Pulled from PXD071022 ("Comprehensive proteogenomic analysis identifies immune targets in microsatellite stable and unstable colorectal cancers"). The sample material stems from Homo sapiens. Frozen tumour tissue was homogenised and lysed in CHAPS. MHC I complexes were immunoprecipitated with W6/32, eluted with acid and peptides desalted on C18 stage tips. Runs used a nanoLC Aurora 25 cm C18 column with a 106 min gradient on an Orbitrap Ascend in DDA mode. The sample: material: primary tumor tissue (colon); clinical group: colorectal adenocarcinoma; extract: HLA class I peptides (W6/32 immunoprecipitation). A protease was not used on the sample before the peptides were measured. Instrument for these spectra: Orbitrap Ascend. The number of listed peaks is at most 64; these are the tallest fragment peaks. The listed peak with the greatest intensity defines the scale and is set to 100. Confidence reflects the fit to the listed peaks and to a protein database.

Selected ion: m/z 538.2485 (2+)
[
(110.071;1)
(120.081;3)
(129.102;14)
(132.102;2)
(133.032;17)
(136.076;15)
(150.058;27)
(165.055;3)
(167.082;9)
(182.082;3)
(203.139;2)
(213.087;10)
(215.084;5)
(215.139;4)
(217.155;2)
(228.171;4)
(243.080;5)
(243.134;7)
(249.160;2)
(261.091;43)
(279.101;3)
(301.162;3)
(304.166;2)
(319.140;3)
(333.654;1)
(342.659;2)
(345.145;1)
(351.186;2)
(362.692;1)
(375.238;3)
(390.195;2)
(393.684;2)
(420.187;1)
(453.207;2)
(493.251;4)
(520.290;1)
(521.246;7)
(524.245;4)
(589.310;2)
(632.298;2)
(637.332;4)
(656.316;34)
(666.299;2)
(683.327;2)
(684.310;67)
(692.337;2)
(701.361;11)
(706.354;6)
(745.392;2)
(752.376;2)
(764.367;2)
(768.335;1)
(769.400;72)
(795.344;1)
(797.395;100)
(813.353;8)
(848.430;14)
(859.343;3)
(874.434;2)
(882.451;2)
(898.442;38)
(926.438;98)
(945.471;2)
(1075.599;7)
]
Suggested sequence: SGRGYYLEM
Probability correct: 99%
Modifications: none | Formula: C47H70N12O15S | Calculated monoisotopic mass: 1074.4804 Da | Error: +1.9 ppm | Share of listed intensity explained: 75% | Cleavages seen: 5 of 8 | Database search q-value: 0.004 | Source protein: Beta-secretase 2 (BACE2, Q9Y5Z0) | Position in protein: 88-96 | Organism: Homo sapiens | Neutral mass: 1074.482 Da
Fragment matches:
[
(110.071;1) (?)
(120.081;3) (?)
(129.102;14) (?)
(132.102;2) (?)
(133.032;17) (?)
(136.076;15) (imm(Y))
(150.058;27) (y1+)
(165.055;3) (?)
(167.082;9) (?)
(182.082;3) (?)
(203.139;2) (?)
(213.087;10) (?)
(215.084;5) (?)
(215.139;4) (internal LE-CO)
(217.155;2) (?)
(228.171;4) (?)
(243.080;5) (?)
(243.134;7) (internal LE)
(249.160;2) (?)
(261.091;43) (y2-H2O+)
(279.101;3) (y2+)
(301.162;3) (b3+)
(304.166;2) (?)
(319.140;3) (?)
(333.654;1) (b6-H2O++)
(342.659;2) (b6++)
(345.145;1) (?)
(351.186;2) (?)
(362.692;1) (?)
(375.238;3) (?)
(390.195;2) (b7-H2O++)
(393.684;2) (?)
(420.187;1) (?)
(453.207;2) (?)
(493.251;4) (a5+)
(520.290;1) (?)
(521.246;7) (b5+)
(524.245;4) (?)
(589.310;2) (?)
(632.298;2) (?)
(637.332;4) (?)
(656.316;34) (a6+)
(666.299;2) (b6-H2O+)
(683.327;2) (?)
(684.310;67) (b6+)
(692.337;2) (?)
(701.361;11) (?)
(706.354;6) (?)
(745.392;2) (?)
(752.376;2) (?)
(764.367;2) (?)
(768.335;1) (?)
(769.400;72) (a7+)
(795.344;1) (?)
(797.395;100) (b7+)
(813.353;8) (?)
(848.430;14) (?)
(859.343;3) (?)
(874.434;2) (?)
(882.451;2) (?)
(898.442;38) (a8+)
(926.438;98) (b8+)
(945.471;2) (?)
(1075.599;7) (?)
]